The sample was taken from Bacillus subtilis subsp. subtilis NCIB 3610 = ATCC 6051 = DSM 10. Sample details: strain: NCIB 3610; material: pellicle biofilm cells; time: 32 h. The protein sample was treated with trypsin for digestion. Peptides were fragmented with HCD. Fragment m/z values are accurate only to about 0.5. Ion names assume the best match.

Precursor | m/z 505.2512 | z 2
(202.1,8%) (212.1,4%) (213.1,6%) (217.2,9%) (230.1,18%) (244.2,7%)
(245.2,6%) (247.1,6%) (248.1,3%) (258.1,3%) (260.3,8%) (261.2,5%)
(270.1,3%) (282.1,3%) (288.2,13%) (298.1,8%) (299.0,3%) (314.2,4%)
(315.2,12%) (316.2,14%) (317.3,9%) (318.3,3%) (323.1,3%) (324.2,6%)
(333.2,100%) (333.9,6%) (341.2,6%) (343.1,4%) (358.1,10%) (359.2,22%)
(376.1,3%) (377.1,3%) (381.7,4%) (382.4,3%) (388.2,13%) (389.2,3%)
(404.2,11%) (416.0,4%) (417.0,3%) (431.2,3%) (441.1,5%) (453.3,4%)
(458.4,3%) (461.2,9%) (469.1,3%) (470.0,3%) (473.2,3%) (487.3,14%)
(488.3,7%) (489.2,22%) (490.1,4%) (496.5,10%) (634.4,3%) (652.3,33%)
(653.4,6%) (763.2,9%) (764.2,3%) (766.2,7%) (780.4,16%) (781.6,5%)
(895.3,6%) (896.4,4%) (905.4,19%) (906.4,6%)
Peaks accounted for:
260.3  y2 +IK
317.3  y3 +G
388.2  y4 +A
489.2  y5 +T
652.3  y6 +Y
780.4  y7 +Q
230.1  b2 +ND
358.1  b3 +Q
634.4  y6-18
212.1  b2-18
213.1  b2-17
341.2  b3-17
202.1  a2
496.5  precursor-18^2+
389.2  y4 M+1
490.1  y5 M+1
653.4  y6 M+1
781.6  y7 M+1
Possible identities:
1. NDQYTAGIK [0.99]
Elemental formula: C43H68N12O16; Mass error: +0.2 ppm; Intensity explained: 32%; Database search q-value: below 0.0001; Neutral mass: 1008.488 Da; Order not shown by the fragments: N1-D2, I8-K9